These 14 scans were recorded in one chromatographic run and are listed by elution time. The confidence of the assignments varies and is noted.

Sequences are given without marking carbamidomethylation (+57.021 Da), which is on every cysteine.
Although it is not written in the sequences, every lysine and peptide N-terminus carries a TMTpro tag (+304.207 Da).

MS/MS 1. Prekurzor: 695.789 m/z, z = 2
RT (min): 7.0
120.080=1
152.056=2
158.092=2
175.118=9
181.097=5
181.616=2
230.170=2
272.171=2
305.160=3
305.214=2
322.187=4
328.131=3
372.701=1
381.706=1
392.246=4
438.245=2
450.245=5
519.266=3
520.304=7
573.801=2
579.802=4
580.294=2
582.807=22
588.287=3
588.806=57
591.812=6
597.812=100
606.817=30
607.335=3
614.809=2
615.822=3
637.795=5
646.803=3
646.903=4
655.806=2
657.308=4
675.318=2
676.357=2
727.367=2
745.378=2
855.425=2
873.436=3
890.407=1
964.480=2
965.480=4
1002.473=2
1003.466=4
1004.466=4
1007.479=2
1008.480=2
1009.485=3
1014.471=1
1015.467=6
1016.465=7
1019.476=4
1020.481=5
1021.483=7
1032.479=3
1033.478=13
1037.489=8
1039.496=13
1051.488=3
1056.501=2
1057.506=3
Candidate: SQSS[Phospho]S[Phospho]QFR 85%
Interpreted peaks: y1 (175.118), y2 (322.187), y3 (450.245), b1 (392.246), b2 (520.304), b3 (607.335), y1-NH3 (158.092), y2-NH3 (305.160), y4-H3PO4 (519.266), b4-H3PO4 (676.357), parent-H3PO4^2+ (646.803), Imm-F (120.080), intact tag (305.214)

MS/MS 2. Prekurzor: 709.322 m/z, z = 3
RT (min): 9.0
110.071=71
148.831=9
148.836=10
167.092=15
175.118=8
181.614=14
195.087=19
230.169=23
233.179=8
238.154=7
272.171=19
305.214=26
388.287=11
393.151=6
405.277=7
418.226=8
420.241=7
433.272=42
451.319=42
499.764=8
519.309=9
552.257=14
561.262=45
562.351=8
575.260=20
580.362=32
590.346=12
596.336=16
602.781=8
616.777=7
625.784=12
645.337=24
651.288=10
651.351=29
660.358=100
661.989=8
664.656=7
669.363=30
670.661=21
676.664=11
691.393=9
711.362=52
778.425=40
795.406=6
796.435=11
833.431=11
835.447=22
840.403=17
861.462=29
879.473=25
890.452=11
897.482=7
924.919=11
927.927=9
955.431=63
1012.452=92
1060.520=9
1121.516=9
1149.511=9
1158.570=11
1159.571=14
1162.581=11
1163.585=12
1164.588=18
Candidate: QYDEDGHTS[Phospho]EEK 70% or QYDEDGHT[Phospho]SEEK 25%
Interpreted peaks for the first candidate: y1 (451.319), y2 (580.362), b1 (433.272), b2 (596.336), b3 (711.362), b4 (840.403), b5 (955.431), b6 (1012.452), b7 (1149.511), b7^2+ (575.260), b8^2+ (625.784), y2-H2O (562.351), y3-H2O (691.393), y4-H3PO4 (778.425), y5-H3PO4 (879.473), b8-H2O^2+ (616.777), a1 (405.277), a7 (1121.516), parent-H3PO4^3+ (676.664), int. GH-CO (167.092), int. GH (195.087), Imm-H (110.071), intact tag (305.214)

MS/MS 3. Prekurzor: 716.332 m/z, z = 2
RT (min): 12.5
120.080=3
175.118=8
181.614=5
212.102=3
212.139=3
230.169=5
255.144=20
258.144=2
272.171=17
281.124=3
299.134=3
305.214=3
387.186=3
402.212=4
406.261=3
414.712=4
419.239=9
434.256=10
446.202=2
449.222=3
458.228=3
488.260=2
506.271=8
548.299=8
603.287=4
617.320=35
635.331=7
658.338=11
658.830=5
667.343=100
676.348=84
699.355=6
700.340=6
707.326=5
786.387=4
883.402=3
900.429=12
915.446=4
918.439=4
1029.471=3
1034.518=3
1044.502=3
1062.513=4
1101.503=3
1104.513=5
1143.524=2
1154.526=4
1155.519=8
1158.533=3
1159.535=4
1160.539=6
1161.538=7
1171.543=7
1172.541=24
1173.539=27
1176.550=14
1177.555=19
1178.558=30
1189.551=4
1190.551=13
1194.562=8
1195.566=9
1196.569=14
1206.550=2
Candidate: ENS[Phospho]PNSFPR 98%
Interpreted peaks: y1 (175.118), y2 (272.171), y3 (419.239), y4 (506.271), b1 (434.256), b2 (548.299), y2-NH3 (255.144), y3-NH3 (402.212), y4-H2O (488.260), y5-NH3 (603.287), y6-H2O (699.355), y6-NH3 (700.340), y7-H3PO4 (786.387), y8-H3PO4 (900.429), b3-H3PO4 (617.320), b6-H3PO4 (915.446), b7-H3PO4 (1062.513), a1 (406.261), parent-H3PO4^2+ (667.343), parent-H2O^2+ (707.326), int. PN (212.102), int. PNS-H2O (281.124), int. PNS (299.134), int. PNSF (446.202), Imm-F (120.080), intact tag (305.214)

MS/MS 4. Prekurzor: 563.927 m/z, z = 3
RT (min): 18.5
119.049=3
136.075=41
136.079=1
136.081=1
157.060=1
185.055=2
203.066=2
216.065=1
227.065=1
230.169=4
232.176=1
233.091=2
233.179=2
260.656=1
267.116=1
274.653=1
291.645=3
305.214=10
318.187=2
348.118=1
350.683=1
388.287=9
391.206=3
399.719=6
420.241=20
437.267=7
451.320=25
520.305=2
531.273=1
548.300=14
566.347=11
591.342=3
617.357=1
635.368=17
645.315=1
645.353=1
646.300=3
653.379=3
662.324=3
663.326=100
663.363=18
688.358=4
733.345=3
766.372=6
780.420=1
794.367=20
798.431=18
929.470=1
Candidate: DQDMYS[Phospho]DK 99%
Interpreted peaks: y1 (451.320), y2 (566.347), y3 (733.345), b1 (420.241), b2 (548.300), b3 (663.326), b4 (794.367), y3-H3PO4 (635.368), y3-H3PO4^2+ (318.187), y4-H3PO4 (798.431), y4-H3PO4^2+ (399.719), y5-H3PO4 (929.470), b3-H2O (645.315), b3-NH3 (646.300), a2 (520.305), a4 (766.372), parent-H3PO4^3+ (531.273), Imm-Y (136.075), intact tag (305.214)

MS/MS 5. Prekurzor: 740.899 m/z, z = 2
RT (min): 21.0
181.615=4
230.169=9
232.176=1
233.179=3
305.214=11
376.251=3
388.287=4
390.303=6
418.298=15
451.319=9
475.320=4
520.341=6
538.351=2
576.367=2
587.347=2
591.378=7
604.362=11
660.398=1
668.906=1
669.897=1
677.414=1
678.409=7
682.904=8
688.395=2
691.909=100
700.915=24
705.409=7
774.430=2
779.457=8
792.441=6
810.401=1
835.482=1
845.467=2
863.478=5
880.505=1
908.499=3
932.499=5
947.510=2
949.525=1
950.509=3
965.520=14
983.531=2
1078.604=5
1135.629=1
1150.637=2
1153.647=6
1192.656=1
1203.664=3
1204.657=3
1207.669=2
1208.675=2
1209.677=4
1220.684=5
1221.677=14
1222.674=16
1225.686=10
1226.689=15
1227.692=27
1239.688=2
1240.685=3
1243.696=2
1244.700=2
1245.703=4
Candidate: LGETSAS[Phospho]K 99%
Interpreted peaks: y1 (451.319), b1 (418.298), b2 (475.320), b3 (604.362), b4 (705.409), b5 (792.441), b6 (863.478), y2-H3PO4 (520.341), y3-H3PO4 (591.378), y4-H3PO4 (678.409), y5-H3PO4 (779.457), y6-H3PO4 (908.499), y7-H3PO4 (965.520), b5-H2O (774.430), b6-H2O (845.467), b7-H3PO4 (932.499), a1 (390.303), a3 (576.367), a4 (677.414), a6 (835.482), parent-H3PO4^2+ (691.909), intact tag (305.214)

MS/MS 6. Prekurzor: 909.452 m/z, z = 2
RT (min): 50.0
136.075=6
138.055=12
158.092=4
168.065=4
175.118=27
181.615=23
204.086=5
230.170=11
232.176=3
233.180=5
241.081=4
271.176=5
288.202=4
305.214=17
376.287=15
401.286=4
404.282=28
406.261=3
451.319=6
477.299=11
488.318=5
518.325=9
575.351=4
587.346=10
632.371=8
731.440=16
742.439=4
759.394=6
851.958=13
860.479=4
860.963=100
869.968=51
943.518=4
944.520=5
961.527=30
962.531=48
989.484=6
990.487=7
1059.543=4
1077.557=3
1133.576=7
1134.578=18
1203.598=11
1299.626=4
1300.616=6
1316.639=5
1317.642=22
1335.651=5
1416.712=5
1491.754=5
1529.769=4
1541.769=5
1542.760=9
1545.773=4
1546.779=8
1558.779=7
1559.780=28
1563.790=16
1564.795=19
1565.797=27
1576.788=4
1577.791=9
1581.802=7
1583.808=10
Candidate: VNS[Phospho]GDTEVGSSLLR 99%
Interpreted peaks: y1 (175.118), y2 (288.202), y3 (401.286), y4 (488.318), y5 (575.351), y6 (632.371), y7 (731.440), y8 (860.479), y9 (961.527), y11 (1133.576), b1 (404.282), b2 (518.325), y1-NH3 (158.092), y2-NH3 (271.176), y9-H2O (943.518), y13-H3PO4 (1316.639), b3-H3PO4 (587.346), b5-H3PO4 (759.394), b7-H3PO4 (989.484), a1 (376.287), intact tag (305.214), y9-H2O iso1 (944.520), b7-H3PO4 iso1 (990.487)

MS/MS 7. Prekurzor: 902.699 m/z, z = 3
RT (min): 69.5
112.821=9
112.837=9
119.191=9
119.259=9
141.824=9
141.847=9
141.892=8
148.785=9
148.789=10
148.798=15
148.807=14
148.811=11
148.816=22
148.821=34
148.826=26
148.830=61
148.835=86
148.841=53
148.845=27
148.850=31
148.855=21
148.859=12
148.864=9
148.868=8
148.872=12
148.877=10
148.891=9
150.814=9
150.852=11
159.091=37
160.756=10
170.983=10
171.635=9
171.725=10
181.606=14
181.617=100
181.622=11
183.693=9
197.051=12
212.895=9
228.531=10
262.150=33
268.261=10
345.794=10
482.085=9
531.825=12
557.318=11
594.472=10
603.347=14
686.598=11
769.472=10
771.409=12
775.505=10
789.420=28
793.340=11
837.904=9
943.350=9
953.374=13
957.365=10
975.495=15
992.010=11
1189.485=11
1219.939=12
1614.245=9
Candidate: GPGSWWTS[Phospho]TES[Phospho]LCSNASGDSR 30% or GPGSWWTST[Phospho]ES[Phospho]LCSNASGDSR 15% or GPGSWWTS[Phospho]T[Phospho]ESLCSNASGDSR 15% or GPGSWWT[Phospho]STES[Phospho]LCSNASGDSR 15%
Interpreted peaks for the first candidate: y2 (262.150), y8 (793.340), y9 (953.374), b4 (603.347), b5 (789.420), b6 (975.495), b5-H2O (771.409), Imm-W (159.091)

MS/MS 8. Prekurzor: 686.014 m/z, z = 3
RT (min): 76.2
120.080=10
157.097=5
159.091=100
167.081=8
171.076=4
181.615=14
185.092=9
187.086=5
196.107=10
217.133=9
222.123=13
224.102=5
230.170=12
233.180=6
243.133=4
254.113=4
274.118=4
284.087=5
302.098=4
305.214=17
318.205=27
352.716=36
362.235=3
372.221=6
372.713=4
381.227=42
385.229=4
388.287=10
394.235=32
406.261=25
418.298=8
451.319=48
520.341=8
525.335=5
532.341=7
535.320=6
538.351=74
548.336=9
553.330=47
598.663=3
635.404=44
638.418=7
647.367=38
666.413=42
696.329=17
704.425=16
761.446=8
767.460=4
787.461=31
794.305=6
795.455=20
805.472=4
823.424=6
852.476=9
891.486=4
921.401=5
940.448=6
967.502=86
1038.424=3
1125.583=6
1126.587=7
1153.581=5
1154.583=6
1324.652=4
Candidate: TFLEGDWTS[Phospho]PSK 99%
Interpreted peaks: y1 (451.319), y2 (538.351), y3 (635.404), y3^2+ (318.205), b1 (406.261), b2 (553.330), b3 (666.413), b4 (795.455), b5 (852.476), b6 (967.502), b7 (1153.581), y2-H2O (520.341), y4-H3PO4 (704.425), y4-H3PO4^2+ (352.716), y5-H3PO4 (805.472), b2-H2O (535.320), a2 (525.335), a3 (638.418), a4 (767.460), a7 (1125.583), int. PS-CO (157.097), int. PS-H2O (167.081), int. PS (185.092), int. LE (243.133), int. EGD-H2O (284.087), int. EGD (302.098), Imm-F (120.080), Imm-W (159.091), intact tag (305.214), a7 iso1 (1126.587), b7 iso1 (1154.583)

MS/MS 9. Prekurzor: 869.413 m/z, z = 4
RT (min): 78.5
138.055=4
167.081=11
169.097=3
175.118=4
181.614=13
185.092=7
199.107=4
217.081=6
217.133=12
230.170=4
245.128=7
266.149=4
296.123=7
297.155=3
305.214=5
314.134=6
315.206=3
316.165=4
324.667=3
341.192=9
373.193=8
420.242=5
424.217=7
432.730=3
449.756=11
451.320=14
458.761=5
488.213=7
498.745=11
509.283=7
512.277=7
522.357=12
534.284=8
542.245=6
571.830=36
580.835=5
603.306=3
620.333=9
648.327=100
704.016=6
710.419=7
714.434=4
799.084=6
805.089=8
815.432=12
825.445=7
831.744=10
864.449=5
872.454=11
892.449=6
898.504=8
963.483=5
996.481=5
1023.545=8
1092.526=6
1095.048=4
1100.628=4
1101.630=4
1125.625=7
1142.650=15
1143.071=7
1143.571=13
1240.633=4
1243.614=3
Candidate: DGGNPFAEPSELDNPFQDPAVIQHRPS[Phospho]R 90%
Interpreted peaks: y1 (175.118), y9 (1143.571), y10 (1240.633), b1 (420.242), b3 (534.284), b4 (648.327), b6 (892.449), b7 (963.483), b8 (1092.526), y3-H3PO4 (341.192), y10-H3PO4 (1142.650), y10-H3PO4^2+ (571.830), y14-H3PO4^2+ (815.432), y15-H3PO4^2+ (872.454), y20-H3PO4^2+ (1143.071), a4 (620.333), a6 (864.449), int. PS-H2O (167.081), int. PA (169.097), int. PS (185.092), int. SE (217.081), int. PF-CO (217.133), int. PF (245.128), int. EPS-H2O (296.123), int. EPS (314.134), int. PFA (316.165), int. PFQD (488.213), int. PSELD (542.245), intact tag (305.214)

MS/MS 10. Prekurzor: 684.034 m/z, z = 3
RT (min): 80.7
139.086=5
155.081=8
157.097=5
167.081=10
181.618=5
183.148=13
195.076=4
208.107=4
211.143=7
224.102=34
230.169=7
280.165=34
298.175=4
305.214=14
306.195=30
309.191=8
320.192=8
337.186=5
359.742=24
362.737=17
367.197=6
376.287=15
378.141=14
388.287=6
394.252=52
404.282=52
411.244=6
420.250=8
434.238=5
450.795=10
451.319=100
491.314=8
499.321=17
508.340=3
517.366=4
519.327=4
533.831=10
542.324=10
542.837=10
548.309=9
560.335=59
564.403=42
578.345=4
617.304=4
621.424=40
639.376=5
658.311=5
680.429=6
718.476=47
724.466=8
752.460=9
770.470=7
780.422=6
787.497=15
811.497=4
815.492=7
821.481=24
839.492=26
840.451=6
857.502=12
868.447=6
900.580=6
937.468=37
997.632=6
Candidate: VSS[Phospho]PLSPLS[Phospho]PGIK 99%
Interpreted peaks: y1 (451.319), y2 (564.403), y3 (621.424), y4 (718.476), y4^2+ (359.742), y7^2+ (548.309), b1 (404.282), b2 (491.314), b3 (658.311), b5 (868.447), y5-H3PO4 (787.497), y5-H3PO4^2+ (394.252), y5-H2O^2+ (434.238), y6-H3PO4 (900.580), y6-H3PO4^2+ (450.795), y7-H3PO4 (997.632), y7-H3PO4^2+ (499.321), y8-H3PO4^2+ (542.837), b3-H3PO4 (560.335), b5-H3PO4 (770.470), b6-H3PO4 (857.502), b6-H2O (937.468), a1 (376.287), a5 (840.451), int. PG (155.081), int. PL-CO (183.148), int. PL (211.143), int. PLS-H2O (280.165), int. PLS (298.175), int. S[Phospho]PL (378.141), intact tag (305.214)

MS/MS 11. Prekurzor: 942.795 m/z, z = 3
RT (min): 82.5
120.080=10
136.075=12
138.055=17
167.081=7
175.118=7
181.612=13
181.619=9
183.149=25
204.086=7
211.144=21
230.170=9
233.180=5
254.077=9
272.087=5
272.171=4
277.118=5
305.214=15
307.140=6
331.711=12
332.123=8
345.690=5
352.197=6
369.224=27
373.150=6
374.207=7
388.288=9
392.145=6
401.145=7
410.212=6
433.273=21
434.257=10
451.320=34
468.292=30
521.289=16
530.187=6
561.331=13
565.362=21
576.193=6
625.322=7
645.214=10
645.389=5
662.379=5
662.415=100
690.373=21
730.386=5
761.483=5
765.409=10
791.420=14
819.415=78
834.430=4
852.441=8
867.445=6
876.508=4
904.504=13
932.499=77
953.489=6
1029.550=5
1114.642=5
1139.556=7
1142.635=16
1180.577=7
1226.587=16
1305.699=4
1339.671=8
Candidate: QQEELPIYSS[Phospho]DFEDVPNK 55% or QQEELPIYS[Phospho]SDFEDVPNK 40%
Interpreted peaks for the first candidate: y1 (451.320), y2 (565.362), y3 (662.415), y3^2+ (331.711), y4 (761.483), y5 (876.508), b1 (433.273), b2 (561.331), b3 (690.373), b4 (819.415), b5 (932.499), b6 (1029.550), b7 (1142.635), b8 (1305.699), y3-NH3 (645.389), y8-H2O^2+ (625.322), a3 (662.379), a4 (791.420), a5 (904.504), a7 (1114.642), int. LP-CO (183.149), int. LP (211.144), int. FE (277.118), int. PIY (374.207), int. DFE (392.145), Imm-F (120.080), Imm-Y (136.075), intact tag (305.214)

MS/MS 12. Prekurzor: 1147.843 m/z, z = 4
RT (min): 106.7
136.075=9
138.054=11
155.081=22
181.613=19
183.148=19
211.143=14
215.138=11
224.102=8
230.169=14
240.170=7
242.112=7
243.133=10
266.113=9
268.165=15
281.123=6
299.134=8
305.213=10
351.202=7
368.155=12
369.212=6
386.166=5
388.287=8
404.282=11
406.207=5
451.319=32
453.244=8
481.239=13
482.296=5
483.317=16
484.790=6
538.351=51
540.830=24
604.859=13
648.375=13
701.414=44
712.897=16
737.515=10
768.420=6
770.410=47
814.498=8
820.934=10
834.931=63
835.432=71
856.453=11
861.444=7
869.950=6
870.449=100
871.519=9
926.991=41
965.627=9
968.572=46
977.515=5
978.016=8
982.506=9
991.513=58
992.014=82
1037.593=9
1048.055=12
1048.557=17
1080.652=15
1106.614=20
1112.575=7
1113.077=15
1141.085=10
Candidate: KLDDQSEDEALELEGPLITPGSGSIY[Phospho]SSPGLYSK 65% or KLDDQSEDEALELEGPLITPGSGSIYSS[Phospho]PGLYSK 30%
Interpreted peaks for the first candidate: y1 (451.319), y2 (538.351), y3 (701.414), y4 (814.498), y5 (871.519), y6 (968.572), y6^2+ (484.790), b1 (737.515), b3 (965.627), b3^2+ (483.317), b4 (1080.652), b4^2+ (540.830), b5^2+ (604.859), b6^2+ (648.375), b7^2+ (712.897), b8^2+ (770.410), b9^2+ (834.931), b10^2+ (870.449), b11^2+ (926.991), b12^2+ (991.513), b13^2+ (1048.055), b14^2+ (1112.575), b15^2+ (1141.085), y7-H2O (1037.593), b10-H2O^2+ (861.444), b12-H2O^2+ (982.506), int. GP (155.081), int. PL-CO (183.148), int. PL (211.143), int. IT (215.138), int. PGS-H2O (224.102), int. PGS (242.112), int. LE (243.133), int. GPL (268.165), int. PGSG (299.134), int. ITPG (369.212), int. PGSGS (386.166), Imm-Y (136.075), intact tag (305.213), b9^2+ iso1 (835.432), b12^2+ iso1 (992.014), b13^2+ iso1 (1048.557), b14^2+ iso1 (1113.077)

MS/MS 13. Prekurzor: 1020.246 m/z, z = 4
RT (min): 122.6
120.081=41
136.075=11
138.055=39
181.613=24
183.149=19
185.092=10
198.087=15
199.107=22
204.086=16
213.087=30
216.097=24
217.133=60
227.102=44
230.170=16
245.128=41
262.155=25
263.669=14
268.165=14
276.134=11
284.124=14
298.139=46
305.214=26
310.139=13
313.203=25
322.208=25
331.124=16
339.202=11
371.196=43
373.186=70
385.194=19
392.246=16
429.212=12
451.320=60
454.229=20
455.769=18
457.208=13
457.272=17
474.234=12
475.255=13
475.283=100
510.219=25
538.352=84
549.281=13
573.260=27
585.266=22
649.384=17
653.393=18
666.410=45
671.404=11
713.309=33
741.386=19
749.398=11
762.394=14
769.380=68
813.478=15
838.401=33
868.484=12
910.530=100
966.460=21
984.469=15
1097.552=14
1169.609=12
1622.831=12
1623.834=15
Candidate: ST[Phospho]PVSQLGSADFPEAPDPFQPLGADSGDPFQSK 90%
Interpreted peaks: y1 (451.320), y2 (538.352), y3 (666.410), y4 (813.478), y5 (910.530), y5^2+ (455.769), y8 (1169.609), y13 (1622.831), b1 (392.246), b2 (573.260), b4 (769.380), b6 (984.469), b7 (1097.552), y3-NH3 (649.384), b2-H3PO4 (475.283), b4-H3PO4 (671.404), b5-H2O (838.401), b6-H2O (966.460), a4 (741.386), int. PD-CO (185.092), int. SQ-H2O (198.087), int. PE-CO (199.107), int. PD (213.087), int. SQ (216.097), int. FP-CO (217.133), int. PE (227.102), int. FP (245.128), int. PLG (268.165), int. FQ (276.134), int. APD (284.124), int. PEA (298.139), int. PDP (310.139), int. GSAD (331.124), int. QPL (339.202), int. PFQ (373.186), int. PLGAD (454.229), int. PDPF (457.208), int. PEAPD (510.219), int. PDPFQ (585.266), Imm-F (120.081), intact tag (305.214), y13 iso1 (1623.834)

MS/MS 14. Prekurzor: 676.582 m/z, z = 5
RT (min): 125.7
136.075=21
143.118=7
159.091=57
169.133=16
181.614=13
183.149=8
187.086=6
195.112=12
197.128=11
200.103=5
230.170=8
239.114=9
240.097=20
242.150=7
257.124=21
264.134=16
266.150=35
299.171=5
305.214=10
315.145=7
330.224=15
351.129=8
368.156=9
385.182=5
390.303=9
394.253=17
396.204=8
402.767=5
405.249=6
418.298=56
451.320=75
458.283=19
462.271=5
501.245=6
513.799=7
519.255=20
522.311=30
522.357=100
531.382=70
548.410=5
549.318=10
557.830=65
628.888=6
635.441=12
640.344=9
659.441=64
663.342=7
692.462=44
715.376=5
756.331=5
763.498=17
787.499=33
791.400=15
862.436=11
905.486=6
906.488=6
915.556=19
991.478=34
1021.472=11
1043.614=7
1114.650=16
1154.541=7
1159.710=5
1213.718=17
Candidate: LLQQQQAVPVPPAPSS[Phospho]PPPLWAGLAK 75% or LLQQQQAVPVPPAPS[Phospho]SPPPLWAGLAK 20%
Interpreted peaks for the first candidate: y1 (451.320), y2 (522.357), y3 (635.441), y4 (692.462), y5 (763.498), y8 (1159.710), y9^2+ (628.888), b1 (418.298), b2 (531.382), b3 (659.441), b4 (787.499), b5 (915.556), b6 (1043.614), b7 (1114.650), b8 (1213.718), a1 (390.303), int. VP-CO (169.133), int. PP (195.112), int. VP (197.128), int. QA (200.103), int. LQ (242.150), int. QQ (257.124), int. PPA (266.150), int. QAV (299.171), int. WAG (315.145), int. QQQ (385.182), int. PPPL (405.249), int. PVPPA (462.271), Imm-W (159.091), intact tag (305.214)

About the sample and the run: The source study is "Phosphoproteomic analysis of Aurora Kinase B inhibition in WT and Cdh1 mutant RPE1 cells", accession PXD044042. Species sampled: Homo sapiens. Recorded for this sample: strain: RPE1; material: cells; tmt mix: wild type and Cdh1 mutant, barasertib and untreated. Digestion of the proteins employed trypsin. MS instrument: Orbitrap Eclipse | fragmentation: HCD.